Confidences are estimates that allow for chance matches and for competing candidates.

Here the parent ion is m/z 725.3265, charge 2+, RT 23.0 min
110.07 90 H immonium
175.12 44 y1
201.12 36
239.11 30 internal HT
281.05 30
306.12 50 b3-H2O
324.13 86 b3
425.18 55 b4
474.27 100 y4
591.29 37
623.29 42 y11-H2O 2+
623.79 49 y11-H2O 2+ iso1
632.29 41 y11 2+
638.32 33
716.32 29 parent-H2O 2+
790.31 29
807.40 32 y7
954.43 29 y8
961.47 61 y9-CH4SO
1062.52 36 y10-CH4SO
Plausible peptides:
  GEHTAM(+15.99)FADIGER - 0.99
Bonds covered: 7 of 12
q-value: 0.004
Measured neutral mass: 1448.638 Da
Specificity: one end was not made by the enzyme
Order not shown by the fragments: G1-E2, F7-D9, I10-E12

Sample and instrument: Metaproteomic analysis of biological traces recovered from historical garments to identify proteins from humans, microbes and other organisms. Thirteen textile samples were analysed. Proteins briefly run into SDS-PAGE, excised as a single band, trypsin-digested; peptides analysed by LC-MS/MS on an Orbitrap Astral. Sample details: material: biological traces on historical clothing; extract: SDS-PAGE single band, trypsin digest. Digestion protease: trypsin. The instrument used was Orbitrap Astral.